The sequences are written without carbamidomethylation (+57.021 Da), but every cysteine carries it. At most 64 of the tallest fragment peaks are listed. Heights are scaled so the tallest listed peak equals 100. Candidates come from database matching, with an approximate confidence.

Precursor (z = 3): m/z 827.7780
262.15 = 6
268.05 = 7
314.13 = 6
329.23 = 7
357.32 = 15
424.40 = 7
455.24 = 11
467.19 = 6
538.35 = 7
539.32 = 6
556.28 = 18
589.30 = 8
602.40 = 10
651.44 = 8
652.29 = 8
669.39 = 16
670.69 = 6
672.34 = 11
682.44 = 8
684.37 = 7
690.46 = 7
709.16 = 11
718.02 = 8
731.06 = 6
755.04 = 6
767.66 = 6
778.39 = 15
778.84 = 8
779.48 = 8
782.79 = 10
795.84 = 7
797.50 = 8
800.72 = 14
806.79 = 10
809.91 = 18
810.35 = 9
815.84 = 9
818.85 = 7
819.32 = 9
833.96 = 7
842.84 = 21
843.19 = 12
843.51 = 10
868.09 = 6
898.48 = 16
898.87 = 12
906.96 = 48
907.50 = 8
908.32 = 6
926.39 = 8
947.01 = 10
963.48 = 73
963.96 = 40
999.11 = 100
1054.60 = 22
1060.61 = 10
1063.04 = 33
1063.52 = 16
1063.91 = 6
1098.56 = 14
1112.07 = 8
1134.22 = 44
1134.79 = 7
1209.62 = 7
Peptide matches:
  LTAAQALQEPWIVGQGTDVKLDK (99%)
Error: -6.2 ppm
Explained intensity: 55%
Bonds covered: 12 of 22
Protein match: Protein kinase domain-containing protein (AB1Y20_006293, A0AB34J465)
Observed mass: 2480.312 Da
Peak identities:
m/z 999.11: y18^2
m/z 963.48: y17^2
m/z 906.96: y16^2
m/z 1134.22: y21^2
m/z 1063.04: y19^2
m/z 842.84: y15^2
m/z 556.28: b6
m/z 669.39: b7
m/z 778.39: y14^2
m/z 357.32: b4
m/z 1098.56: y20^2
m/z 709.16: y19^3
m/z 602.40: y5
m/z 1060.61: y10
m/z 926.39: b9
m/z 797.50: b8
m/z 651.44: b7-H2O
m/z 1209.62: b11
m/z 538.35: b6-H2O
m/z 329.23: a4
m/z 833.96: y15-H2O^2
m/z 262.15: y2
m/z 731.06: b14-H2O^2
m/z 467.19: b5-H2O

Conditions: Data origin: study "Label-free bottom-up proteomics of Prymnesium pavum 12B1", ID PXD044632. Sampled organism(s): Prymnesium parvum. The digest was prepared with trypsin. MS instrument: Orbitrap Fusion | fragmentation: CID. MS2 resolution: low (0.5 m/z tolerance).